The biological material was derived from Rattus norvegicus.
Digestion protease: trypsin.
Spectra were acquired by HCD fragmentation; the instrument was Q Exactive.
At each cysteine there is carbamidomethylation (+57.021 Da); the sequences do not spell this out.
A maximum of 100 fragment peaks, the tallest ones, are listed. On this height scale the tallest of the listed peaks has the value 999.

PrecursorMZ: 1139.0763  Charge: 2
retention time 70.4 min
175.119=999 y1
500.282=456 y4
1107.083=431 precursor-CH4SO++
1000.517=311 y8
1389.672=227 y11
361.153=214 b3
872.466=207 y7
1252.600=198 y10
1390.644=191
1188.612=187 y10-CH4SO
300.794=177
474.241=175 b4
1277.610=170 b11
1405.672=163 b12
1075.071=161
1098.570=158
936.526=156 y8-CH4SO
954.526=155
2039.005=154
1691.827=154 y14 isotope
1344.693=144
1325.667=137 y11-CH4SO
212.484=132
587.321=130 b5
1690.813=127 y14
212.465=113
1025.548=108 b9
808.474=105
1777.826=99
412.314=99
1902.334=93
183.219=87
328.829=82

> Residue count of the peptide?
The peptide is 19 residues long.

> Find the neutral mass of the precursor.
2276.138 Da, calculated as (m/z − 1.00728) × 2.

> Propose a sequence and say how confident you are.
NVM[Oxidation]LLSTIHHDQPM[Oxidation]KPLDR
Est. probability: 0.99

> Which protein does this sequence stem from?
UDP-glucuronosyltransferase 2B2 (Ugt2b, P08541), residues 442 to 460; the same sequence is also encoded elsewhere (other genes: 2).

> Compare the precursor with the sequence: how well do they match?
Against the calculated m/z of 1139.0776, the error is -1.1 ppm.